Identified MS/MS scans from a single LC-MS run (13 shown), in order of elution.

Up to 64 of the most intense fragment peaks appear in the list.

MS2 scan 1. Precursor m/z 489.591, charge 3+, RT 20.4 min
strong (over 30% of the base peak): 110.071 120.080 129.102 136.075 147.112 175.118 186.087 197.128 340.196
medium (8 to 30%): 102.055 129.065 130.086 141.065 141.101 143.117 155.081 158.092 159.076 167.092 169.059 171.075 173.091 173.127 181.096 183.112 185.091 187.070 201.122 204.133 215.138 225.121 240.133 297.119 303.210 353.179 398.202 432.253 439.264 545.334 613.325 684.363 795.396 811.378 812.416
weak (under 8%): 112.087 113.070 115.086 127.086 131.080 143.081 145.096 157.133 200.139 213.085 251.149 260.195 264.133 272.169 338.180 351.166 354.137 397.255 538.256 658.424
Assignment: ELQGQVQASEHLK (0.99)
Formula: C62H103N19O22; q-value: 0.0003
Peak annotations: a1 102.06 | Imm-H 110.07 | y1-H2O 129.10 | y1-NH3 130.09 | y1 147.11 | a2 215.14 | b2-H2O 225.12 | y2 260.20 | b3-H2O 353.18 | SEH internal 354.14 | y3 397.26 | y7-NH3^2 398.20 | b5-H2O 538.26 | y5 613.33 | y6 684.36 | y7-NH3 795.40 | y7 812.42

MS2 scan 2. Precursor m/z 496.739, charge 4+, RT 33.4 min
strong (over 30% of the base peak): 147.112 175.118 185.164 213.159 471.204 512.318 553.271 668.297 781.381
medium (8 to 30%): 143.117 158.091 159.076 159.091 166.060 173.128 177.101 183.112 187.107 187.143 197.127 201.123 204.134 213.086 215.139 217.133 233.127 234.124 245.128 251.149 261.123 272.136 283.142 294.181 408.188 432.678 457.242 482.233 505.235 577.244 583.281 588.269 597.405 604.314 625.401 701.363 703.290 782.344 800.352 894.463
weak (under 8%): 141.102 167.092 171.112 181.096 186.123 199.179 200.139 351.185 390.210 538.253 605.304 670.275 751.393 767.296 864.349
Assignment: IHGTEEDKVNC[Carbamidomethyl]PFYFK (0.99)
Formula: C90H130N22O27S; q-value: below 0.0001
Peak annotations: y1 147.11 | b2 251.15 | y2 294.18 | y5^2 351.19 | y3 457.24 | y4 604.31 | y5 701.36

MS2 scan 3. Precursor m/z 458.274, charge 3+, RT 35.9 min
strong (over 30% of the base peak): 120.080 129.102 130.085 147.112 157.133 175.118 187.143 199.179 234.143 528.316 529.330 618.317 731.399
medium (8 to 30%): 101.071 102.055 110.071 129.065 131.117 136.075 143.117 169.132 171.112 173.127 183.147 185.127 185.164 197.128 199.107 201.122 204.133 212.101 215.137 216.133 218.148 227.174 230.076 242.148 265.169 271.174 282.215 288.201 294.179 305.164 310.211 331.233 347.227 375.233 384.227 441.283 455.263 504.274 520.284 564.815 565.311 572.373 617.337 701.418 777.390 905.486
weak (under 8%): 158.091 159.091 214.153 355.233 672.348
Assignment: LLQLKDDTVISK (0.99)
Formula: C61H109N15O20; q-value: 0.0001
Peak annotations: Imm-Q 101.07 | y1-H2O 129.10 | y1-NH3 130.09 | y1 147.11 | a2 199.18 | y4-NH3^2 215.14 | y2-H2O 216.13 | b2 227.17 | y2 234.14 | y5-H2O^2 265.17 | y3 347.23 | b3 355.23 | y5-H2O 529.33 | y10-H2O^2 564.82 | y7 777.39 | y8 905.49

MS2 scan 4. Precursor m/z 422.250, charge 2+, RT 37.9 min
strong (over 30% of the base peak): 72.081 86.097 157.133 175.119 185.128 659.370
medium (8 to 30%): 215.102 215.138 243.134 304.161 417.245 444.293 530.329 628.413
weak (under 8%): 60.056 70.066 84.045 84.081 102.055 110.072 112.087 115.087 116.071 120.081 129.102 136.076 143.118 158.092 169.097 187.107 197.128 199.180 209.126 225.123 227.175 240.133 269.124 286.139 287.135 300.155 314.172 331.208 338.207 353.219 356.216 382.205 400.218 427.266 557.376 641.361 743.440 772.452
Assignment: ALEILER (0.99)
Formula: C37H66N10O12; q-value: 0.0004
Peak annotations: Imm-E-H2O 84.05 | Imm-L/I 86.10 | Imm-E 102.06 | Imm-R-NH3 112.09 | a2 157.13 | y1-NH3 158.09 | y1 175.12 | b2 185.13 | IL-CO internal 199.18 | LE-CO internal 215.14 | LE-H2O internal 225.12 | IL internal 227.18 | LE internal 243.13 | y2-NH3 287.14 | y2 304.16 | b3 314.17 | LEI-H2O internal 338.21 | LEI internal 356.22 | y3-NH3 400.22 | y3 417.25 | y4 530.33 | y5-H2O 641.36 | y5 659.37 | y6 772.45

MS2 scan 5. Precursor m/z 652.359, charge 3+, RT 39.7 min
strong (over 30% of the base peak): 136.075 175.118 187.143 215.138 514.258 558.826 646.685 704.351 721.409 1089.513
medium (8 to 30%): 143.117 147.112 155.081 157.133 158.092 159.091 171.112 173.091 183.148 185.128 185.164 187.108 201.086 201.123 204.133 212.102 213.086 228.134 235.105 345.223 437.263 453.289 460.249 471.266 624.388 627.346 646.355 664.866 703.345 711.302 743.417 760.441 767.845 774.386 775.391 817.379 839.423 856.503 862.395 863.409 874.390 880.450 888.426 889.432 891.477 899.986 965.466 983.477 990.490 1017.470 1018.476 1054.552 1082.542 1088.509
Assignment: RIEDIPDGSVIGTASLRR (0.90)
Formula: C82H143N27O28; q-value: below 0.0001
Peak annotations: y1-NH3 158.09 | y1 175.12 | y8^2 437.26 | b4 514.26 | y11^2 558.83 | b5 627.35 | parent-H2O^3 646.36 | parent-NH3^3 646.69 | y13^2 664.87 | b14-NH3^2 704.35 | y14^2 721.41 | y7-NH3 743.42 | y7 760.44 | b7 839.42 | y8-NH3 856.50 | y17-NH3^2 891.48 | y17^2 899.99 | b9-H2O 965.47 | b9 983.48 | a10 1054.55 | b10 1082.54

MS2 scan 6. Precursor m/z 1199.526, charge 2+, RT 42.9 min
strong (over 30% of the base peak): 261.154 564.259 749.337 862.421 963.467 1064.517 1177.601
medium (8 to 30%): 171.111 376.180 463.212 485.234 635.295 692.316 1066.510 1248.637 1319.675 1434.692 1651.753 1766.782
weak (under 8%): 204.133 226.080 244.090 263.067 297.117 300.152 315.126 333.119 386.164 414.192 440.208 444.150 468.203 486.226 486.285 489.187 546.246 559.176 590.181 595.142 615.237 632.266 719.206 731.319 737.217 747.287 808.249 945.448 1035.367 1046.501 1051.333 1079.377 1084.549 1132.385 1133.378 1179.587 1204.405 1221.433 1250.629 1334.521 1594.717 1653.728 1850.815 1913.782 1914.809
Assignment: AVENAM[Oxidation]DGC[Carbamidomethyl]DAAITTLGGATSDGGK (0.99)
Formula: C94H156N28O41S2; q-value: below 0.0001
Peak annotations: b2 171.11 | y2 204.13 | EN-H2O internal 226.08 | EN internal 244.09 | y3 261.15 | M[Oxidation]D internal 263.07 | ENA-H2O internal 297.12 | b3 300.15 | ENA internal 315.13 | NAM[Oxidation] internal 333.12 | y4 376.18 | b4 414.19 | y5 463.21 | b5-NH3 468.20 | b5 485.23 | y6-H2O 546.25 | y6 564.26 | b6-NH3 615.24 | b6 632.27 | y7 635.30 | y8 692.32 | y9-H2O 731.32 | b7 747.29 | y9 749.34 | y10 862.42 | y11-H2O 945.45 | y11 963.47 | y12-H2O 1046.50 | y12 1064.52 | b10 1079.38 | b11-H2O 1132.39 | b11-NH3 1133.38 | y13 1177.60 | b12-NH3 1204.41 | b12 1221.43 | y14 1248.64 | y15 1319.68 | b13 1334.52 | y16 1434.69 | y17 1594.72 | y18 1651.75 | y19 1766.78 | y20 1913.78

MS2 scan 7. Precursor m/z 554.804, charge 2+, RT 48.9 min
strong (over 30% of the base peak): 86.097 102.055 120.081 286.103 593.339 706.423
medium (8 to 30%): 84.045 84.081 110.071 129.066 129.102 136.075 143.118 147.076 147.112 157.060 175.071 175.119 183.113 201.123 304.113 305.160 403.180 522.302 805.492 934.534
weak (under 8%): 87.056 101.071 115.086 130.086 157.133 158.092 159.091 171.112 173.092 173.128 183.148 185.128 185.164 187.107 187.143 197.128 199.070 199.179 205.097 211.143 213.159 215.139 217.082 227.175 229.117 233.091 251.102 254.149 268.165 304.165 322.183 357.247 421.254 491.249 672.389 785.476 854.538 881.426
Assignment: SSEVLATVFR (0.99)
Formula: C49H81N13O16; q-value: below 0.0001
Peak annotations: Imm-E-H2O 84.05 | Imm-L/I 86.10 | Imm-E 102.06 | Imm-F 120.08 | a2 147.08 | b2-H2O 157.06 | LA-CO internal 157.13 | y1-NH3 158.09 | AT internal 173.09 | TV-CO internal 173.13 | b2 175.07 | y1 175.12 | TV-H2O internal 183.11 | LA internal 185.13 | VL-CO internal 185.16 | SE-H2O internal 199.07 | TV internal 201.12 | VL internal 213.16 | SE internal 217.08 | EV internal 229.12 | b3-H2O 286.10 | b3 304.11 | y2-NH3 305.16 | y2 322.18 | b4 403.18 | y3 421.25 | y4 522.30 | y5 593.34 | y6 706.42 | y7 805.49 | y8 934.53

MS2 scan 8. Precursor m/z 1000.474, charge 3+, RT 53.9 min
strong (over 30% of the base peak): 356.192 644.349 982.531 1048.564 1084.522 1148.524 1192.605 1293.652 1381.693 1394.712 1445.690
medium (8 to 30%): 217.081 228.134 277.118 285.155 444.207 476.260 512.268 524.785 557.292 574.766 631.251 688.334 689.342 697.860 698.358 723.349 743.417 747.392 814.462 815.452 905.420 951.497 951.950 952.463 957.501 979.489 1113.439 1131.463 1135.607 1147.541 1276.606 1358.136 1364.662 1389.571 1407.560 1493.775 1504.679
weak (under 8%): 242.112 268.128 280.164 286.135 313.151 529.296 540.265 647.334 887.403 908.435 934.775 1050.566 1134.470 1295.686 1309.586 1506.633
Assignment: TPSPTNSDDESFEVVTTGSPHAVPSWVR (0.90)
Formula: C130H195N35O47; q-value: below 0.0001
Peak annotations: GSP internal 242.11 | b3-H2O 268.13 | b3 286.14 | PTN internal 313.15 | y8^2 476.26 | y9^2 524.79 | y4-H2O 529.30 | y5 644.35 | y12^2 647.33 | y13-NH3^2 689.34 | y13^2 697.86 | y13^2 isotope 698.36 | y6 743.42 | y14^2 747.39 | y7 814.46 | y25^3 905.42 | y9 1048.56 | b11-H2O 1113.44 | y10 1135.61 | y11 1192.61 | y12 1293.65 | y13 1394.71 | b13 1407.56 | y14 1493.78 | b14 1506.63

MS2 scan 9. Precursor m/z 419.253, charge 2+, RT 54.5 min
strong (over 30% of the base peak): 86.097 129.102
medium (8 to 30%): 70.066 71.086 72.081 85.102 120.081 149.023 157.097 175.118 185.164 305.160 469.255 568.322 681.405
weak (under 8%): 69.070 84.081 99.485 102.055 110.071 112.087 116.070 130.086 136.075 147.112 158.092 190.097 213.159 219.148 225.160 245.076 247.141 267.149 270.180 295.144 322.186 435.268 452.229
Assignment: GVIVFFR (0.99)
Formula: C42H64N10O8; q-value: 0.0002
Peak annotations: Imm-V 72.08 | Imm-L/I 86.10 | Imm-R-NH3 112.09 | Imm-F 120.08 | a2 129.10 | b2 157.10 | y1-NH3 158.09 | y1 175.12 | VI-CO internal 185.16 | VI internal 213.16 | VF-CO internal 219.15 | VF internal 247.14 | FF-CO internal 267.15 | b3 270.18 | FF internal 295.14 | y2-NH3 305.16 | y2 322.19 | y3-NH3 452.23 | y3 469.26 | y4 568.32 | y5 681.41

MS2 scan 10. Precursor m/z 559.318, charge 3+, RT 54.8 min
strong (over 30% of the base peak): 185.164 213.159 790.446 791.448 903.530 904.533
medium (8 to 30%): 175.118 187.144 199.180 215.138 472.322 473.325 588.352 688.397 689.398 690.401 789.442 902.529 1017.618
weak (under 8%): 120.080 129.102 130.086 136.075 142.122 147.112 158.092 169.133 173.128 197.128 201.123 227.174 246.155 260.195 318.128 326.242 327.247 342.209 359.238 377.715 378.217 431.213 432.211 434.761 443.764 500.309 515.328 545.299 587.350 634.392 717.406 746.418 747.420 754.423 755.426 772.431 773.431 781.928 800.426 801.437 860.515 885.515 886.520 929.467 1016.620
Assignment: IESRPTSASLLNFLK (0.90)
Formula: C75H126N20O23; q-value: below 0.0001
Peak annotations: Imm-F 120.08 | y1-H2O 129.10 | y1-NH3 130.09 | y1 147.11 | a2 215.14 | y2 260.20 | y5 634.39 | y13^2 717.41 | y14^2 781.93 | b9 929.47
Probably mixed in: VLITTDLLAR [z=2] - y1 175.12 | b2 213.16 | y2 246.16 | b3 326.24 | y3 359.24 | y4 472.32 | y5 587.35 | y6 688.40 | y7 789.44 | y8 902.53

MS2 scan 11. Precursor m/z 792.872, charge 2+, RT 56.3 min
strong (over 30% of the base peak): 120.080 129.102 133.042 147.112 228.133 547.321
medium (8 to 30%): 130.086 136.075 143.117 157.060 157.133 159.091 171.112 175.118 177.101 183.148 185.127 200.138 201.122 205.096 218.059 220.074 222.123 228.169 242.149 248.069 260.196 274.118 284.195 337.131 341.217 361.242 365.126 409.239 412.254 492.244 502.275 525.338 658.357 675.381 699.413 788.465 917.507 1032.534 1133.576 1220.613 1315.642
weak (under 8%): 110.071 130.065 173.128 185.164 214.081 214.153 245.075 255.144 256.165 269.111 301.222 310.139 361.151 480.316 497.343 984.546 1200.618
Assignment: FGC[Carbamidomethyl]STDELQWTLK (0.99)
Formula: C70H105N17O23S; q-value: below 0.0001
Peak annotations: Imm-F 120.08 | y1-H2O 129.10 | y1-NH3 130.09 | Imm-C(cam) 133.04 | y1 147.11 | Imm-W 159.09 | a2 177.10 | b2 205.10 | y2 260.20 | a3 337.13 | y3 361.24 | b3 365.13 | y4 547.32 | y5-NH3 658.36 | y5 675.38 | y6 788.47 | y7 917.51 | y8 1032.53 | y9 1133.58 | y10 1220.61

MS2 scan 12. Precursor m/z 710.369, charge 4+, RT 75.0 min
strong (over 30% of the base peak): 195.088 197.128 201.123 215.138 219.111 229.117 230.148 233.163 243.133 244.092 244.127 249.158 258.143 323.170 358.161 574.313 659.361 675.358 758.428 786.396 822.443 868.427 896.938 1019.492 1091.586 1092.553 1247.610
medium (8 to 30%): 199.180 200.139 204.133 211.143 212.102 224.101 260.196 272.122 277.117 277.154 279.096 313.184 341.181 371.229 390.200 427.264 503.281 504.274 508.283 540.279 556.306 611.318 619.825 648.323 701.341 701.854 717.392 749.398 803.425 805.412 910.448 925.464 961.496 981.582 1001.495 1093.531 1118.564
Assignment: FAQTGVLFELEDLKEVSEQTADQIK (0.90)
Formula: C126H200N30O44; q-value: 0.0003
Peak annotations: b2 219.11 | TGV internal 258.14 | y2 260.20 | LED internal 358.16 | y3-NH3 371.23 | LFE internal 390.20 | y4 503.28 | y5-H2O 556.31 | y5 574.31 | y6 675.36 | b7 717.39 | y7-NH3 786.40 | y7 803.43 | y9-H2O 1001.50 | y9 1019.49 | y10 1118.56 | y11 1247.61

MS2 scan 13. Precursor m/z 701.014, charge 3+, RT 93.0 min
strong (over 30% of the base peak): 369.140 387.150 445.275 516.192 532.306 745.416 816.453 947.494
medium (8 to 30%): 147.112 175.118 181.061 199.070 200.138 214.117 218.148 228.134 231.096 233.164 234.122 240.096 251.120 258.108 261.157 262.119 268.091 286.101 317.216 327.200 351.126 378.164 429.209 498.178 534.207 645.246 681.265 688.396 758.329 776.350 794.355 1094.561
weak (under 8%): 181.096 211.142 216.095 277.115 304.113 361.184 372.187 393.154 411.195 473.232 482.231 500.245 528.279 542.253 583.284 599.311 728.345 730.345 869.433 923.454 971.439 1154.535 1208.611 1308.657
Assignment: [Acetyl]-SSSTEFLVNFMAGGVSGAVAK (0.99)
Formula: C92H145N23O31S; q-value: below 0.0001
Peak annotations: y1 147.11 | b2-H2O 199.07 | y2-H2O 200.14 | VN internal 214.12 | SGA internal 216.10 | y2 218.15 | GAV internal 228.13 | TE internal 231.10 | FL-CO internal 233.16 | NF-CO internal 234.12 | FL internal 261.16 | NF internal 262.12 | EF internal 277.12 | b3-H2O 286.10 | b3 304.11 | y3 317.22 | LVN internal 327.20 | VNF internal 361.18 | TEF internal 378.16 | b4-H2O 387.15 | y5 445.28 | b5-H2O 516.19 | y6 532.31 | b5 534.21 | b6 681.27 | y8 688.40 | y9 745.42 | b7-H2O 776.35 | b7 794.36 | y10 816.45 | y11 947.49 | y12 1094.56 | b10 1154.54 | y13 1208.61

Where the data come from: Sample origin: Phaeodactylum tricornutum. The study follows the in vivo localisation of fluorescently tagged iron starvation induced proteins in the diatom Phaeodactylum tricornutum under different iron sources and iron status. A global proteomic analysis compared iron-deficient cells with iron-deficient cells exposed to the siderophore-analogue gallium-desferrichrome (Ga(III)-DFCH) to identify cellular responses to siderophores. Sample conditions: material: cells. The peptides come from proteins digested with trypsin. Analysis was carried out on Q Exactive Plus.